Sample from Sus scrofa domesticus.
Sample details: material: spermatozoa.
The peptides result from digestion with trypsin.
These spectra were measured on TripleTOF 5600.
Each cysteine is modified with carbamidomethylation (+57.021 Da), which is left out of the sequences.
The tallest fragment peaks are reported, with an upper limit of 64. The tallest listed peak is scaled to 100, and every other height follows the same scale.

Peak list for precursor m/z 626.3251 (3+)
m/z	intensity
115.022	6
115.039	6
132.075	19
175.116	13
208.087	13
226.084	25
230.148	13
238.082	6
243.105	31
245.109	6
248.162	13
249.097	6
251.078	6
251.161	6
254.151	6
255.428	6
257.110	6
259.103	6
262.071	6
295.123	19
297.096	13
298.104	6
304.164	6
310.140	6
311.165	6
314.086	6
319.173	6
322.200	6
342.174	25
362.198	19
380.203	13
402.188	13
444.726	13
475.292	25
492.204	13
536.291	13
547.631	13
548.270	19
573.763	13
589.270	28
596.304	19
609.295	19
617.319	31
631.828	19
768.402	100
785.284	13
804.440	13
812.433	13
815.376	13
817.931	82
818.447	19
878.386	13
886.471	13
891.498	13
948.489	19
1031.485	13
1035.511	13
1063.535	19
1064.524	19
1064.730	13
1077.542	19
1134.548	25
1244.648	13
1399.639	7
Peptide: NQVTATKADGSTEVINTK, 99%
Elemental formula: C77H133N23O31 | Theoretical neutral mass: 1875.9538 Da | Error: -0.2 ppm | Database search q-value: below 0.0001 | Measured neutral mass: 1875.953 Da | Order not shown by the fragments: N1-Q2, T4-T6, G10-S11, T12-V14, T17-K18
Identified fragments: 248.162 y2; 362.198 y3; 475.292 y4; 804.440 y7; 948.489 y9; 1063.535 y10; 1134.548 y11; 631.828 y12(2+); 768.402 y15(2+); 817.931 y16(2+); 243.105 b2; 342.174 b3; 230.148 y2-H2O; 1244.648 y12-H2O; 226.084 b2-NH3